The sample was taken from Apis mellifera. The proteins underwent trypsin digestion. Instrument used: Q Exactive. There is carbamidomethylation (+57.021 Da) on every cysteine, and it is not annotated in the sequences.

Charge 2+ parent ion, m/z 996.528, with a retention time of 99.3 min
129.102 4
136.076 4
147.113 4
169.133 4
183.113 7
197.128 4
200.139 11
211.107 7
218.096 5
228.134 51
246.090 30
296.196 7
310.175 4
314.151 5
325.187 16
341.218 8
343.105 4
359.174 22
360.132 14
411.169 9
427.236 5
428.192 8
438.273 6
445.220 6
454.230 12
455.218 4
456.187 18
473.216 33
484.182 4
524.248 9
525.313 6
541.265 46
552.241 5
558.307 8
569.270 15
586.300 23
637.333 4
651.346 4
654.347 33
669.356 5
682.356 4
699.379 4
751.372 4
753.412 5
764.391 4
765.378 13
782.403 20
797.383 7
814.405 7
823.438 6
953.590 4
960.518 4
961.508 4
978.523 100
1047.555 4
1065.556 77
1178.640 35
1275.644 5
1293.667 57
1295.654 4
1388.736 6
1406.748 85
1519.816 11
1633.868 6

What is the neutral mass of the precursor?
1991.041 Da, calculated as (m/z − 1.00728) × 2.

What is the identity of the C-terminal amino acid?
K = lysine.

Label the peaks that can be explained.
y1: 147.113
y2: 310.175
y4: 454.230
y5: 541.265
y6: 654.347
y7: 782.403
y9: 978.523
y10: 1065.556
y11: 1178.640
y12: 1293.667
y13: 1406.748
y15: 1633.868
b2: 228.134
b3: 359.174
b4: 473.216
b5: 586.300
b6: 699.379
b7: 814.405
y1-H2O: 129.102
y7-H2O: 764.391
y7-NH3: 765.378
y9-H2O: 960.518
y12-H2O: 1275.644
y13-H2O: 1388.736
b2-NH3: 211.107
b4-NH3: 456.187
b5-NH3: 569.270
b6-NH3: 682.356
b7-NH3: 797.383
a2: 200.139
a4: 445.220
a5: 558.307
internal PV-CO: 169.133
internal PV: 197.128
internal NM-CO: 218.096
internal NM: 246.090
internal PVQ: 325.187
internal NIL: 341.218
internal NMN: 360.132
internal PVQL: 438.273
imm(Y): 136.076

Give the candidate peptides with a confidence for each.
- LNMNILDLSPVQLSGSYK 99%